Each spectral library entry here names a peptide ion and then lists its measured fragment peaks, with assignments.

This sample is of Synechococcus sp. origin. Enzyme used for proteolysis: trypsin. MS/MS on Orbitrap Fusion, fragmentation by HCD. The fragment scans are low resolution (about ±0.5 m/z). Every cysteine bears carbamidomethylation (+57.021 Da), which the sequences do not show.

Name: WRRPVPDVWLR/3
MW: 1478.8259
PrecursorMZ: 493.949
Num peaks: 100
129.2 8
130.1 9
132.1 5
136.2 4
158.1 8 y1-NH3
159.1 38 imm. W
160.1 5
169.2 6
170.1 5
175.1 37 y1
176.2 5
183.2 7
185.2 6
201.2 5
213.2 9
229.1 6
230.2 4
233.3 5
236.2 6
241.8 5
250.4 10 b3++
268.0 5
269.0 5
271.3 7
272.2 4
276.4 9
282.0 4
288.3 6 y2
290.5 6
304.7 4
312.3 8
315.2 6
317.4 17
325.9 26
330.3 6
333.3 6
334.4 27
339.5 4
340.3 4
348.3 7 b5++
383.3 4
384.3 4
388.6 5
393.4 11 y6++
405.5 9
406.7 40
407.4 23
415.9 4
418.5 12
425.4 5
428.2 10
432.3 4
433.8 8
437.1 17
445.6 8
446.5 4
454.5 100 b7++
455.4 16
456.4 5
457.3 8 y3-NH3
458.3 4
464.4 45
465.3 7
466.2 4
472.6 5
474.3 18 y3
475.4 4 y3 isotope
476.5 6
482.3 13 b3-NH3 or y8-H2O++
483.3 5
485.5 13
488.3 5
503.7 13 b8++
504.5 9
510.4 4
569.4 4 y9++
573.4 32 y4
574.4 13 y4 isotope
575.4 7
583.1 20
583.9 4
597.1 19 b9++
597.9 4
639.1 10
650.4 14
651.3 5
653.5 9 b10++
659.4 13
660.5 6
662.4 5
678.4 8 b5-NH3
679.4 7
688.4 16 y5
689.4 7 y5 isotope
785.5 34 y6
786.5 14 y6 isotope
819.5 4
890.5 10 b7-NH3
891.5 7 b7-NH3 isotope
981.6 6 y8
Reliability: 99%

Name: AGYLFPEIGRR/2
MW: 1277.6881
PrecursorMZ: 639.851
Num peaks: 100
120.3 5
129.2 5 b2
130.2 4
136.1 100 imm. Y
137.1 6
157.2 6
158.1 4
175.1 49 y1
185.2 3
199.2 4
212.2 4
221.1 5
227.2 6
231.3 4
233.2 7
247.2 10
249.2 8
251.3 7
276.2 4
277.2 7
292.2 90 b3
293.2 12
334.2 11
345.3 5
355.7 14
356.3 4
360.0 5
364.4 55 y6++
371.2 4 y3-NH3
374.3 5
377.3 25 a4
378.3 5
388.3 5 y3
394.2 12
405.2 21 b4
406.3 4 b4 isotope
411.3 8
429.4 5
438.0 37 y7++
439.2 5
441.3 3
483.3 3 y4-H2O
484.3 7 y4-NH3
485.5 3
494.3 9 y8++
495.0 6
501.4 21 y4
502.4 5 y4 isotope
507.3 9
511.4 4
524.4 8
525.4 5
552.3 4 b5
553.4 24
554.3 7
571.4 22
572.3 6
576.2 15
604.6 11 y10++
613.4 8 y5-NH3
614.5 3 y5-NH3 isotope
630.6 8
631.4 11
649.4 4 b6
650.4 5
667.4 16
668.5 6
685.4 11
686.4 5
692.3 4
693.5 5
700.4 11
709.5 7 y6-H2O
710.5 64 y6-NH3
711.5 18 y6-NH3 isotope
718.4 9
719.5 5
727.5 76 y6
728.4 24 y6 isotope
778.4 3 b7
813.5 3
814.5 7
815.5 5
831.5 5
832.5 5
833.5 3
856.5 3 y7-H2O
857.5 29 y7-NH3
858.5 13 y7-NH3 isotope
874.5 24 y7
875.6 12 y7 isotope
927.5 3
970.6 9 y8-NH3
971.6 4 y8-NH3 isotope
987.6 11 y8
988.6 6 y8 isotope
1104.6 5 b10
1105.6 3 b10 isotope
1122.6 13
1123.7 8
Reliability: 99%

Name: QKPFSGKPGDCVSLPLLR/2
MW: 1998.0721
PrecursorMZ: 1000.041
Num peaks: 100
129.3 24
171.2 5
175.2 11 y1
199.1 3
204.3 3
236.2 3
239.2 15 b2-H2O
240.3 5
242.2 3
245.2 9
246.0 3
252.1 3
255.3 3
273.0 7
283.3 3
332.3 18
338.2 4
354.3 3 b3
356.4 4
371.4 4
374.4 4
401.4 3 y3
420.2 5
456.4 6
457.4 4
471.8 5
481.6 4
484.4 9 b4-NH3
498.3 7 y4
517.3 18
518.3 3
523.9 4
551.2 2
562.3 2
566.2 4
582.2 3
604.3 3
613.8 4
628.5 4 b6-NH3
638.4 3
641.4 2
646.9 3
647.7 4
650.2 2
662.9 3
678.0 3
694.8 6
698.5 6 y6
706.8 3
726.3 5
733.5 4
750.0 12 y14++
755.8 4
756.5 11 b7-NH3
759.0 3
760.6 6
769.2 5
786.5 3
821.6 7
823.4 3
862.9 7
863.6 6
872.3 39 y16++
880.4 3
899.6 3 a9
914.5 7
915.3 3
916.8 7
927.2 3
945.4 3
946.1 2
954.2 3
957.6 29 y8
958.6 9 y8 isotope
991.8 55
993.4 4
1025.8 6
1027.2 3
1055.6 3 y9-NH3
1068.5 5
1102.9 3
1129.8 10 y10
1135.7 3
1186.7 3
1208.7 3 y11-H2O
1226.8 100 y11
1227.6 34 y11 isotope
1228.5 8
1300.2 3
1324.6 3
1330.7 4
1411.9 7 y13
1480.9 3 y14-H2O
1484.8 3 b14-NH3
1499.0 5 y14
1499.8 4 y14 isotope
1645.9 3 y15
1646.8 4
1743.0 14 y16
1744.0 10 y16 isotope
Reliability: 99%

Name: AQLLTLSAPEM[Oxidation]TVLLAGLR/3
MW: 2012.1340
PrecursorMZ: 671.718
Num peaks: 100
129.2 5
130.2 5
158.1 6 y1-NH3
169.2 6
173.1 5 y3++
175.2 17 y1
183.1 19 b2-NH3
187.2 11
199.2 21
200.1 79 b2
201.1 10
215.2 9
227.3 22
230.1 4
249.1 5
254.2 4
284.1 11
296.2 8 b3-NH3
302.3 5
310.2 10
313.2 47 b3
314.2 8
327.4 6
328.3 17 y3-NH3
340.3 5
345.2 21 y3
346.3 5
355.2 15
356.4 5
374.2 23
376.3 6
396.2 5
398.6 8
399.3 5 y4-NH3
413.3 6
416.3 34 y4
421.3 9
423.2 5
426.3 11 b4
436.2 5
440.3 5
450.3 8
453.5 8
457.2 14
471.9 5
475.3 13
482.4 5
487.2 5
492.3 5
493.5 5
495.6 5
509.4 7 b5-H2O
527.4 10 b5
529.4 41 y5
530.5 11 y5 isotope
539.2 5
546.3 6
556.3 4
567.3 5
574.5 9
576.5 11
577.4 6
578.6 5
591.3 5
597.3 8
599.6 27
608.5 39 y11++
622.4 5 b6-H2O
640.7 5
641.6 6
642.4 100 y6
643.4 29 y6 isotope
649.5 15
653.0 4
660.3 6
741.4 19 y7
742.7 9
798.4 7 b8
842.6 36 y8
843.8 16
898.9 5
908.7 5
925.6 19
926.5 10
989.6 13 y9
990.6 5 y9 isotope
1036.6 5
1054.6 8
1102.0 5
1118.7 7 y10
1133.7 4
1134.8 5
1151.7 34
1152.7 20
1197.9 9
1215.8 19 y11
1216.8 5 y11 isotope
1222.8 6
1310.0 7
1311.2 5
Reliability: 99%